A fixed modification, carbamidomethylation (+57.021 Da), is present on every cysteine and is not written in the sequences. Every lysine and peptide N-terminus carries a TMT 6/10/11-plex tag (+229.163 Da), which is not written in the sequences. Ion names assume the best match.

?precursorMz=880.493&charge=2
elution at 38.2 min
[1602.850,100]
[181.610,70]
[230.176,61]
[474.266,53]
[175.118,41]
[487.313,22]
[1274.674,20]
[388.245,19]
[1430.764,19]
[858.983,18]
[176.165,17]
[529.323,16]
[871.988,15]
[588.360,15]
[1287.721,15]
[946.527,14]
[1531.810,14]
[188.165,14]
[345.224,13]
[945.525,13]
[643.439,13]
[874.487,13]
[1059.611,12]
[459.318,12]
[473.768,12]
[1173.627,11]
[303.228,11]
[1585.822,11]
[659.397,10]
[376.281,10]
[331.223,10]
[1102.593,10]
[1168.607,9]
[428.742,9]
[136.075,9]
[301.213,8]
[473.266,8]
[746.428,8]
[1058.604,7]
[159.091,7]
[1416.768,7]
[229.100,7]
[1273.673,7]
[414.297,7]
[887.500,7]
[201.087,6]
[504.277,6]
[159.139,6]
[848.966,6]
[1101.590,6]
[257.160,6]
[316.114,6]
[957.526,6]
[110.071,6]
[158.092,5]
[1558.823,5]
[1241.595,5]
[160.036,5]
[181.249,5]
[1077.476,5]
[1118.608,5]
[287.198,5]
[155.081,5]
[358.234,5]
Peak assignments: y1 +R = 175.118, y3 +AV = 345.224, y4 +E = 474.266, y10 = 1101.590, y12 +TA = 1273.673, b1 +T = 331.223, b2 +G = 388.245, b3 +V = 487.313, b4 +T = 588.360, b5 +A = 659.397, b6 +S = 746.428, b7 +Q = 874.487, b8 +A = 945.525, b9 +L = 1058.604, y1-NH3 = 158.092, y2-NH3 = 257.160, a1 = 303.228, a3 = 459.318, parent-NH3++ = 871.988, DEA internal = 316.114, b8 isotope = 946.527
Potential peptides:
#1 TGVTASQALLDEAVR - 99%
Modified residues: only the fixed ones; Formula: C72[13C]4H131N20[15N]O26; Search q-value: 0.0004; Species: Escherichia coli; Cleavage: one end was not made by the enzyme; Stretches of unproven order: L10-D11, A13-V14

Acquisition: This one is from Escherichia coli. Recorded for this sample: strain: DH5-alpha; material: cell lysate digest; medium: LB broth. Enzymatic digestion was performed using trypsin. These are HCD spectra acquired on Orbitrap Fusion.